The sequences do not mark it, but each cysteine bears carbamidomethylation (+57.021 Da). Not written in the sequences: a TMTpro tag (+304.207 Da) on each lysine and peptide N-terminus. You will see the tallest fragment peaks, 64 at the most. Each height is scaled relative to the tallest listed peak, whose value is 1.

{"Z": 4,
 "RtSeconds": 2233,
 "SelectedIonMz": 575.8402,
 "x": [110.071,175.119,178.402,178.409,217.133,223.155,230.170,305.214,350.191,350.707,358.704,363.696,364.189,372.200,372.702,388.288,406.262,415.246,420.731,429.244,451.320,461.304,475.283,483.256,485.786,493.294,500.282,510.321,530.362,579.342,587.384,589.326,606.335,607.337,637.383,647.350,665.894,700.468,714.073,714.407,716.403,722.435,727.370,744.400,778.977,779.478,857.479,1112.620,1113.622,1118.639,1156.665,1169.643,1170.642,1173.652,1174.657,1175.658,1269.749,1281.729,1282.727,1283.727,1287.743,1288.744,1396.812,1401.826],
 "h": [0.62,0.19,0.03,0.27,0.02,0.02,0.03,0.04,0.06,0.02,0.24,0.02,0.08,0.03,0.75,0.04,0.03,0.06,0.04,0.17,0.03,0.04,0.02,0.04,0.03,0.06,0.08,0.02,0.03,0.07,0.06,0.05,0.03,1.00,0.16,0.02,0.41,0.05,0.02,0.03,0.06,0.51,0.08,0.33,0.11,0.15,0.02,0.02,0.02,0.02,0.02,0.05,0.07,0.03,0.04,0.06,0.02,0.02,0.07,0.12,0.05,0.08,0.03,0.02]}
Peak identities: y1+ (175.119) | y4+ (500.282) | y5+ (647.350) | y8++ (637.383) | y9++ (665.894) | y10++ (722.435) | b1+ (406.262) | b2+ (493.294) | b3+ (607.337) | b4+ (744.400) | b4++ (372.702) | b5+ (857.479) | b5++ (429.244) | b6++ (485.786) | b9++ (778.977) | y4-NH3+ (483.256) | b2-H2O+ (475.283) | b3-H2O+ (589.326) | b4-NH3+ (727.370) | b4-H2O++ (363.696) | b4-NH3++ (364.189) | b5-NH3++ (420.731) | a3+ (579.342) | a4+ (716.403) | PK internal (530.362) | GPK internal (587.384) | LGPK internal (700.468) | imm. H (110.071) | tag ion (305.214) | b9++ 13C (779.478)
Best candidate: TSNHLLGPKPFPLDR
Confidence: 99%
Could also be: none in contention
Mods: only the fixed ones | Molecular formula: C93[13C]14H172N24[15N]4O27 | Calculated mass: 2299.3298 Da | Bonds covered: 11 of 14 | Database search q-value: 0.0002 | Taxon: Homo sapiens | Order not shown by the fragments: P8-K9, P12-D14

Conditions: Species of origin: Homo sapiens. Digestion enzyme: trypsin. These are HCD spectra acquired on Orbitrap Fusion Lumos.